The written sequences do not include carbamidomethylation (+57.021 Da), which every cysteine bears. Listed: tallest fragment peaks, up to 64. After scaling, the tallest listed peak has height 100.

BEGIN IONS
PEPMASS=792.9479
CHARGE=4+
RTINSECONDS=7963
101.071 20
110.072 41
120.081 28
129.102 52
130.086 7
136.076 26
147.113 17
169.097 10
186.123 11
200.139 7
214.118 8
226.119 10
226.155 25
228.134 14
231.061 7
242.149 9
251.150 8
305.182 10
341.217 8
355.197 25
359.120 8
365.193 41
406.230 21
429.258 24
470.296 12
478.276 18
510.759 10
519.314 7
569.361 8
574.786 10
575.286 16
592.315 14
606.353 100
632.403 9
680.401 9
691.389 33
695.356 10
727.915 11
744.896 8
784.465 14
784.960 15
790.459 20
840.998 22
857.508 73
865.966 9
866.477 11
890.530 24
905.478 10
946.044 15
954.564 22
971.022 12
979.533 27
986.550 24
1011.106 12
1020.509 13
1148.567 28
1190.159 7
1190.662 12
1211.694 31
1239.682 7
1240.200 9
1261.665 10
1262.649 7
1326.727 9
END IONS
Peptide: INHINVVDDQLQVLLKDPKEPQLITGTK, secure, 99%
Modifications: none; Chemical formula: C141H238N38O44; Error: +2.2 ppm; Intensity explained: 90%; Backbone bonds with an ion: 23 of 27; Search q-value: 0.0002; Order not fixed by the main ion series: I1-N2, P18-K19, P21-Q22, G26-T27
Fragment assignments: y1 147.113, y3 305.182, y4 406.230, y5 519.314, y6 632.403, y8 857.508, y8²⁺ 429.258, y9 986.550, y11 1211.694, y11²⁺ 606.353, y12 1326.727, y13²⁺ 727.915, y14²⁺ 784.465, y15²⁺ 840.998, y16²⁺ 890.530, y17²⁺ 954.564, y18²⁺ 1011.106, y21²⁺ 1190.159, y22²⁺ 1239.682, b2 228.134, b3 365.193, b4 478.276, b5 592.315, b6 691.389, b7 790.459, b8 905.478, b9 1020.509, b9²⁺ 510.759, b10 1148.567, b10²⁺ 574.786, b11 1261.665, b12²⁺ 695.356, b13²⁺ 744.896, b17²⁺ 979.533, y1-H2O 129.102, y1-NH3 130.086, y17-NH3²⁺ 946.044, b5-NH3 575.286, b17-NH3²⁺ 971.022, a2 200.139, int NV-CO 186.123, int NV 214.118, int PQ 226.119, int PK 226.155, int DD 231.061, int QL 242.149, int HI 251.150, int LQV 341.217, int PKE 355.197, int DDQ 359.120, int LLKD 470.296, immonium Q 101.071, immonium H 110.072, y14²⁺ iso1 784.960, y21²⁺ iso1 1190.662

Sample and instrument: Sample from Aedes aegypti aegypti. Eggshells enriched by Dounce homogenization and filtration, extracted in 6 M guanidine HCl, ethanol precipitated, run 1 cm into SDS-PAGE gel, in-gel trypsin/LysC digestion, Q Exactive Plus nanoESI LC-MS/MS. Sample conditions: material: eggshell from mature ovarian follicles; extract: 6 M guanidine hydrochloride extraction, gel band; time: 4 days after blood meal. The sample was digested using trypsin. Source instrument: Q Exactive Plus.